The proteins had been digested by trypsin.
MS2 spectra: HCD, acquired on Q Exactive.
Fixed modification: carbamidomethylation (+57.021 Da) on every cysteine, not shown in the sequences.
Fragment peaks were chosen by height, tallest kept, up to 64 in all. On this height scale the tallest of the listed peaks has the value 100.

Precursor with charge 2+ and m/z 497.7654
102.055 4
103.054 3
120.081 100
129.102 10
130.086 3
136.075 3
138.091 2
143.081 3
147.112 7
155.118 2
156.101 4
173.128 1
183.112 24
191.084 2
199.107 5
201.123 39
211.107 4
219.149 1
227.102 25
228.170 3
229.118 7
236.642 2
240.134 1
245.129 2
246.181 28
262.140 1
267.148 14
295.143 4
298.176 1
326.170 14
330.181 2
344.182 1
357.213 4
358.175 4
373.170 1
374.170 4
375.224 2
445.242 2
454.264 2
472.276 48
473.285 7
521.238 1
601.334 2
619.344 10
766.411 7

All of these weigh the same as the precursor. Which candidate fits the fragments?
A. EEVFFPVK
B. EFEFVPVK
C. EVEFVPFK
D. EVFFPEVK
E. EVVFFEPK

It is D, EVFFPEVK. Matching b and y ions: 2 for A, 2 for B, 3 for C, 8 for D and 3 for E.

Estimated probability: 99%
Ions assigned:
ion	m/z
y1 +K	147.11
y2 +V	246.18
y3 +E	375.22
y4 +P	472.28
y4++	236.64
y5 +F	619.34
y6 +F	766.41
b2 +EV	229.12
y1-H2O	129.10
y1-NH3	130.09
y2-H2O	228.17
y3-H2O	357.21
y4-H2O	454.26
y5-H2O	601.33
b2-H2O	211.11
b3-H2O	358.18
a1	102.06
a2	201.12
PE-CO internal	199.11
PE internal	227.10
FP internal	245.13
FF-CO internal	267.15
FF internal	295.14
PEV internal	326.17
FPE internal	374.17
FFPE internal	521.24
imm(F)	120.08